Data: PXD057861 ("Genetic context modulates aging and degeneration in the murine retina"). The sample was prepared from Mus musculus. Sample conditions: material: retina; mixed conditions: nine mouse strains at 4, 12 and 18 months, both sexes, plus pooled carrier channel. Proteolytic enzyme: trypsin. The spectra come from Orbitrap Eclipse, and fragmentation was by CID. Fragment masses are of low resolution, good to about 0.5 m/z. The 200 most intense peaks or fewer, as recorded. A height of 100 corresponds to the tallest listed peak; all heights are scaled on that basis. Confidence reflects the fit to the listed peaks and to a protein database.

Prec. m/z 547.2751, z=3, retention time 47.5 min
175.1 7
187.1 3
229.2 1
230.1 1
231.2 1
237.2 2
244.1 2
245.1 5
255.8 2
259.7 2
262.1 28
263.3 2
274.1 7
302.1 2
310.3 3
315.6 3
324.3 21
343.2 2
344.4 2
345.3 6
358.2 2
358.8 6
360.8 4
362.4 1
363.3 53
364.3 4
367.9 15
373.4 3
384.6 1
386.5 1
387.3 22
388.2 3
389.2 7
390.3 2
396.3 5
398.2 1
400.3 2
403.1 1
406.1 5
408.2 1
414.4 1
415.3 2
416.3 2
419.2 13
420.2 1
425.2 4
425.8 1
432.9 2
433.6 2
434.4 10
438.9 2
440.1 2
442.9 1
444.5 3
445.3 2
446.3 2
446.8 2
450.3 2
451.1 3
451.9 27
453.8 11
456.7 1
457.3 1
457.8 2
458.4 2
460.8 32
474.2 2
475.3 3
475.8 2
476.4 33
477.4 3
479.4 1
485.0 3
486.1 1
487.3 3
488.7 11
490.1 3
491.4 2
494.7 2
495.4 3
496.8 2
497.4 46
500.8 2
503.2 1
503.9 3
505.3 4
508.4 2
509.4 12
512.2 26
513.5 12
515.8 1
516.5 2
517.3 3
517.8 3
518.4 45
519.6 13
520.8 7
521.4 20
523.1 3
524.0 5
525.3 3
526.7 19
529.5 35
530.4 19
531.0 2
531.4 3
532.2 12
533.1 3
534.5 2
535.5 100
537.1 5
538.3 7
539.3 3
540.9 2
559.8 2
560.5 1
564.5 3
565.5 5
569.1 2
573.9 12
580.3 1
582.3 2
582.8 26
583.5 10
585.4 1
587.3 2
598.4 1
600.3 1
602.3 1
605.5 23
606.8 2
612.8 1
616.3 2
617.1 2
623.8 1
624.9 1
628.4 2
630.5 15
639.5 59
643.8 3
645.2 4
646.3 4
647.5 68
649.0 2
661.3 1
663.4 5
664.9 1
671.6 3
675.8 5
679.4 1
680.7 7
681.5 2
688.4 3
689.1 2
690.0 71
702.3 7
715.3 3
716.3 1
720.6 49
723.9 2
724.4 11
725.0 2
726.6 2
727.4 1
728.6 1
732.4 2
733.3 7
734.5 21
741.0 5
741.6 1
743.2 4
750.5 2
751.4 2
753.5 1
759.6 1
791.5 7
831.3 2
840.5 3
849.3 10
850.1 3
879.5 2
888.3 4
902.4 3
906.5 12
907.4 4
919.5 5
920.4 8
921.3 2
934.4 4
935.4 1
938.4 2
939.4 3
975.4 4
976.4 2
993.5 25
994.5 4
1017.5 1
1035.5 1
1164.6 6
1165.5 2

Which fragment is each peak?
175.1 is y(1) +R; 262.1 is y(2) +S; 363.3 is y(3) +T; 476.4 is y(4) +L; 605.5 is y(5) +E; 720.6 is y(6) +D; 360.8 is y(6)^2+; 906.5 is y(8) +GE; 453.8 is y(8)^2+; 993.5 is y(9) +S; 497.4 is y(9)^2+; 647.5 is b(3) +(tmtpro)-NVE; 324.3 is b(3)^2+; 734.5 is b(4) +S; 367.9 is b(4)^2+; 791.5 is b(5) +G; 460.8 is b(6)^2+ +E; 1164.6 is b(8) +DE; 582.8 is b(8)^2+; 639.5 is b(9)^2+ +L; 690.0 is b(10)^2+ +T; 345.3 is y(3)-H2O; 458.4 is y(4)-H2O; 451.9 is b(6)-H2O^2+; 509.4 is b(7)-H2O^2+; 573.9 is b(8)-H2O^2+; 724.4 is b(11)-H2O^2+; 518.4 is b(2) or b(7)^2+; 630.5 is b(9)-H2O^2+ or b(3)-NH3; 364.3 is y(3) M+1; 477.4 is y(4) M+1; 907.4 is y(8) M+1; 994.5 is y(9) M+1; 1165.5 is b(8) M+1

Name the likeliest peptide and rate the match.
- (tmtpro)-NVESGEDELTSR - 0.99

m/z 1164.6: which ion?
mz=1164.6; ion=b(8); description=the first 8 residues (NVESGEDE), charge 1+

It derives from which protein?
Serine/threonine-protein phosphatase PGAM5, mitochondrial (Pgam5, Q8BX10), residues 76 to 87.

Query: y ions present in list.
y1, y2, y3, y4, y5, y6, y8 and y9.

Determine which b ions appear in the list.
b3, b4, b5, b6, b8, b9 and b10.